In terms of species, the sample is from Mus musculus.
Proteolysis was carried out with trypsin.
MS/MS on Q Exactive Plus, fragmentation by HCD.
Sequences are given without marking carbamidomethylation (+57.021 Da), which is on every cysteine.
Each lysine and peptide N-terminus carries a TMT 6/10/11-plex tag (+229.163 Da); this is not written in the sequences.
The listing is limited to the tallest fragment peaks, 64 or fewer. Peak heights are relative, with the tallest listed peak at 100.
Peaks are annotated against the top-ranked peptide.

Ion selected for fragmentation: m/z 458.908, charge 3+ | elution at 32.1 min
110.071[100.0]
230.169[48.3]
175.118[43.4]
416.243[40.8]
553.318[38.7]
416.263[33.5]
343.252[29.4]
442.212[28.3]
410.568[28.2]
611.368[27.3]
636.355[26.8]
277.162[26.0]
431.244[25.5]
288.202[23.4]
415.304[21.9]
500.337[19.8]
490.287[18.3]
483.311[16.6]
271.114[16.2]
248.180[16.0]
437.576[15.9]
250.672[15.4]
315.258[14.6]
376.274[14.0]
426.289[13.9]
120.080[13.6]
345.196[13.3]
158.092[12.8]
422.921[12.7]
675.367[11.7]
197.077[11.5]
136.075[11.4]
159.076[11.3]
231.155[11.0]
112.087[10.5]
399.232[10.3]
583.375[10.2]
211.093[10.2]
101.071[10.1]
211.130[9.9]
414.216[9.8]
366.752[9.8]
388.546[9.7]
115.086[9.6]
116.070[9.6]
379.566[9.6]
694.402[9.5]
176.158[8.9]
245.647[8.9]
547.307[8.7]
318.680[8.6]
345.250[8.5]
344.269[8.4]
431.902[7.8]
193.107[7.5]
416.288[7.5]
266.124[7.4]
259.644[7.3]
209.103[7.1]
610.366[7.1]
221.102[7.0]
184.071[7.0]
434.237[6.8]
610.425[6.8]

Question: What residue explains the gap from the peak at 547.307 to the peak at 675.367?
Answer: Observed difference: 128.060. Matching residue: glutamine (Q). Residue mass: 128.059.

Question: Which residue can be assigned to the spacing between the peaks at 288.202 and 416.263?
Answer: The difference is 128.061, which corresponds to glutamine (Q), residue mass 128.059.

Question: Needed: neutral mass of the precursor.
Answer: It is 1373.702 Da, since (m/z − 1.00728) × 3 gives that value.

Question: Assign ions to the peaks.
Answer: 101.071: Q immonium, 110.071: H immonium, 112.087: R-NH3 immonium, 158.092: y1-NH3+, 175.118: y1+, 230.169: cleaved tag, 277.162: y4++, 288.202: y2+, 315.258: a1+, 343.252: b1+, 399.232: y3-NH3+, 416.263: y3+, 426.289: b2-CH4SO+, 437.576: parent-CH4SO+++, 483.311: b3-CH4SO+, 490.287: b2+, 547.307: b3+, 553.318: y4+, 611.368: b4-CH4SO+, 636.355: y5-CH4SO+, 675.367: b4+

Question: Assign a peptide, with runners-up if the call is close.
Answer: LM(ox)GQM(ox)HQLR (prob. 99%)